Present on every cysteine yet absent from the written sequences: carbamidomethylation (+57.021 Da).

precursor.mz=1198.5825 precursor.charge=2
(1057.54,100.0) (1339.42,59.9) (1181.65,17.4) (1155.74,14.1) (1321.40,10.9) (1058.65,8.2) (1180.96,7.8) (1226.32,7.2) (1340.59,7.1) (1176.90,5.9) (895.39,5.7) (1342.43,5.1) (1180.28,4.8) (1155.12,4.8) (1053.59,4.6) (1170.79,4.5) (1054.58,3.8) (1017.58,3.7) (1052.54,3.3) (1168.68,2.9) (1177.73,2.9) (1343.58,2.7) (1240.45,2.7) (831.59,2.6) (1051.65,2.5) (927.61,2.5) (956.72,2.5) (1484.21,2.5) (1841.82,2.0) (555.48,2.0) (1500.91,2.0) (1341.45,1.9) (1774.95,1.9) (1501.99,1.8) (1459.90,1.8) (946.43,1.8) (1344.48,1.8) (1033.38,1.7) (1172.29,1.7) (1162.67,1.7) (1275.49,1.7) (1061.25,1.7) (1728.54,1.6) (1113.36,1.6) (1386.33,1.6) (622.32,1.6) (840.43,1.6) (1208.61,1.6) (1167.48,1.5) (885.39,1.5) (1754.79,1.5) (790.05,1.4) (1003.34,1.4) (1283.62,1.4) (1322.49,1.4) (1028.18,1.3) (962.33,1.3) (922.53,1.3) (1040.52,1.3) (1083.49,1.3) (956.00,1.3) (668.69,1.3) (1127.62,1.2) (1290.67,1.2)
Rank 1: VFIM[Oxidation]DSCDELIPEYLNFIR[Label:13C(6)] - very likely
Calculated mass: 2395.1535 Da
Error: -1.3 ppm
Intensity explained: 57%
Protein match: Heat shock protein HSP 90-beta (Hsp90ab1, P11499)
Protein's organism: Mus musculus
Neutral mass: 2395.150 Da
Ion assignments: 1057.54 (y_8+); 1339.42 (b_11+); 1321.40 (b_11-H2O+); 1058.65 (y_8+ 13C); 1226.32 (b_10+); 1340.59 (b_11+ 13C); 1170.79 (y_9+); 831.59 (y_6+); 1841.82 (b_15+); 555.48 (y_4+); 1322.49 (b_11-H2O+ 13C)

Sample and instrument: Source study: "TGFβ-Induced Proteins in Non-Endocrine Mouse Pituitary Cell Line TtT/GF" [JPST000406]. The sample material stems from Mus musculus. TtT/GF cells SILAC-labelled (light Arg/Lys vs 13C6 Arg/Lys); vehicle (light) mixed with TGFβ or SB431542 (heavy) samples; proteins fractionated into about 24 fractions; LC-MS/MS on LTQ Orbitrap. Sample details: strain: TtT/GF; material: cultured cells; silac mix: vehicle (light) and SB431542 TGFβ receptor I inhibitor (heavy); fraction: fraction 1. Protease used: trypsin. Run on LTQ Orbitrap. Fragments were measured at unit resolution, so match them within 0.5 m/z.